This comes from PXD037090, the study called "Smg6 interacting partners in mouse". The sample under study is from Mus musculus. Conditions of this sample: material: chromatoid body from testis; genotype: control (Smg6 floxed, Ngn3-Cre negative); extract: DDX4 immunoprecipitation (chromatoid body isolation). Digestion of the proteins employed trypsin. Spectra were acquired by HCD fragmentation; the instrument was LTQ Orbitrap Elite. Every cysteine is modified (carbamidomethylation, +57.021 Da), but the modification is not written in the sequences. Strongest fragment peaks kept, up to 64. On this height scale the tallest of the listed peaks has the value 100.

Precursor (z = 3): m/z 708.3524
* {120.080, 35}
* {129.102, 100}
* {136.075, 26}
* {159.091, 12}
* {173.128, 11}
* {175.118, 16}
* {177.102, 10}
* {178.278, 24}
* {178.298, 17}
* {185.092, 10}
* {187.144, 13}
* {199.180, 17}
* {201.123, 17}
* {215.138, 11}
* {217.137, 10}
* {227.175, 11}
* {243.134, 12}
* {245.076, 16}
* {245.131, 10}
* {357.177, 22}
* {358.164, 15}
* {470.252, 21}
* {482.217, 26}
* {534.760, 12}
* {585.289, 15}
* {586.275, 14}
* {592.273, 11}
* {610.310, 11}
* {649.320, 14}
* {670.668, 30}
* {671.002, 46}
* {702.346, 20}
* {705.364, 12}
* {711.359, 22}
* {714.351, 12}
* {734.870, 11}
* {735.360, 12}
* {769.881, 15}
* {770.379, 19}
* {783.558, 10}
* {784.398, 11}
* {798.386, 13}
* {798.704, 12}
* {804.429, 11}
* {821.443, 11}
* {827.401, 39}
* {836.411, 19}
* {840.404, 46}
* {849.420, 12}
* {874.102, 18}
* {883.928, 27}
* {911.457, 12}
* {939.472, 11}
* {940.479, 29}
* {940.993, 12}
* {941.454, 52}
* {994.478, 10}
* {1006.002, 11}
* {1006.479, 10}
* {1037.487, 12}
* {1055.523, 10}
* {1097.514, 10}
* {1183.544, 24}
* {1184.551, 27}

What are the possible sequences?
[Acetyl]-AKDLDELLDEVETKFCR (prob. 0.99)

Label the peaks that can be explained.
120.080 imm. F; 175.118 y1; 357.177 b3; 470.252 b4; 482.217 y3; 534.760 y8^2; 585.289 b5; 592.273 y9^2; 610.310 y4; 670.668 y16^3; 671.002 y16^3+i; 702.346 prec-H2O^3; 705.364 y11^2; 711.359 y5; 769.881 y12^2; 770.379 y12^2+i; 827.401 b7; 840.404 y6; 883.928 y14^2; 939.472 y7; 941.454 y15^2; 1055.523 b9; 1183.544 y9; 1184.551 b10